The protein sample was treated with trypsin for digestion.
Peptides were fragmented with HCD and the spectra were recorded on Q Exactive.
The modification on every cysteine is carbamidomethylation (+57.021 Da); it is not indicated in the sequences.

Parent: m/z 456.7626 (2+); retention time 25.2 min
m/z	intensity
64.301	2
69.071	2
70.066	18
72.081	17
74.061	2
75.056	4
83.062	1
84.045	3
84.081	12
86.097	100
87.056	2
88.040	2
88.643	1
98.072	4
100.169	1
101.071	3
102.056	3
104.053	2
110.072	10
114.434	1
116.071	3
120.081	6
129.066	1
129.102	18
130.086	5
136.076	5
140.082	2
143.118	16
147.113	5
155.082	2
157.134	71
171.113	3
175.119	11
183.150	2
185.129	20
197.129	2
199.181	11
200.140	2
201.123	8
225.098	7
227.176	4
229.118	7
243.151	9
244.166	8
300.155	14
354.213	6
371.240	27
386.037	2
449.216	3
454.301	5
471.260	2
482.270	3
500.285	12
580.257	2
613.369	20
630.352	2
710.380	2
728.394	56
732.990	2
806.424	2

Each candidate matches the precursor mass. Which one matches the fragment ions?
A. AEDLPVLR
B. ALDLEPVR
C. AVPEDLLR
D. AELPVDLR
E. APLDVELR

Option: B; peptide: ALDLEPVR. Matching the b and y ions to the spectrum gives 1 for A, 7 for B, 2 for C, 1 for D and 1 for E.

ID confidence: 0.99
Peak identities: immonium P = 70.066, immonium V = 72.081, immonium E-18 = 84.045, immonium L/I = 86.097, immonium D = 88.040, immonium E = 102.056, a2 = 157.134, y1 = 175.119, b2 = 185.129, internal PV = 197.129, internal LD-28 = 201.123, internal LD = 229.118, b3 = 300.155, y3-17 = 354.213, y3 = 371.240, y4-18 = 482.270, y4 = 500.285, y5 = 613.369, y6-18 = 710.380, y6 = 728.394